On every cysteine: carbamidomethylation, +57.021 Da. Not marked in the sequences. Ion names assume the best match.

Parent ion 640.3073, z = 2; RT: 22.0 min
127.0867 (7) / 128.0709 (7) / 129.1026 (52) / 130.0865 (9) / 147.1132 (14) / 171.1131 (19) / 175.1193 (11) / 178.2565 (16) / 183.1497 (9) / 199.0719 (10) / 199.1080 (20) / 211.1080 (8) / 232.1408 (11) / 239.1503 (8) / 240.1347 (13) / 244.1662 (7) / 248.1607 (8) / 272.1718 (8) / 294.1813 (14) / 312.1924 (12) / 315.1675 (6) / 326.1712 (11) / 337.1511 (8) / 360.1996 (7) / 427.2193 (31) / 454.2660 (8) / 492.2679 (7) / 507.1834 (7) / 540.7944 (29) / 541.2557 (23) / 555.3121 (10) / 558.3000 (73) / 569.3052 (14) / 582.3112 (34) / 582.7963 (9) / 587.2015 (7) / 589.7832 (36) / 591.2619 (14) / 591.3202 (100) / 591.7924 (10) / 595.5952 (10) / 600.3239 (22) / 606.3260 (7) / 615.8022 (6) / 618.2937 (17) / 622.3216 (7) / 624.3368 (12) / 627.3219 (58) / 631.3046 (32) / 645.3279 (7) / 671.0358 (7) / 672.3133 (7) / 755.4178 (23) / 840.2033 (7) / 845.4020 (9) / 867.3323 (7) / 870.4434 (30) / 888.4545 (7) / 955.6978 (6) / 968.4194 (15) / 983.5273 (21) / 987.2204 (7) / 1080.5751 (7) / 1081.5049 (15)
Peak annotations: 171.11 [a2]; 175.12 [y1]; 199.11 [b2]; 232.14 [y2]; 294.18 [b3-H2O]; 312.19 [b3]; 326.17 [int(PLD)]; 360.20 [y3]; 427.22 [b4]; 454.27 [int(PLDK)]; 492.27 [y9-H3PO4++]; 540.79 [y10-H3PO4++]; 541.26 [y9++]; 555.31 [b5]; 558.30 [y5]; 589.78 [y10++]; 591.32 [parent-H3PO4++]; 624.34 [b6-H3PO4]; 627.32 [y6-H3PO4]; 631.30 [parent-H2O++]; 755.42 [y7-H3PO4]; 870.44 [y8-H3PO4]; 968.42 [y8]; 983.53 [y9-H3PO4]; 1080.58 [y10-H3PO4]; 1081.50 [y9]
Top candidate: TPLDKS(ph)PTQGR, 99%
Calculated monoisotopic mass: 1278.5969 Da
Intensity explained: 60%
Bond coverage: 9 of 10
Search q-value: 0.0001
Protein: MKIAA4127 protein (Bltp3a, Q570Z6)
Protein positions: 518-528
Taxon: Mus musculus
Order not shown by the fragments: P7-T8

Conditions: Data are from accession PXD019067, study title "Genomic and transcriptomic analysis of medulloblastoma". The biological material was derived from Mus musculus. Sample details: material: cerebellar neural progenitor cells (primary culture); extract: phosphopeptides. The digestion used trypsin. Acquisition was done on LTQ Orbitrap Elite.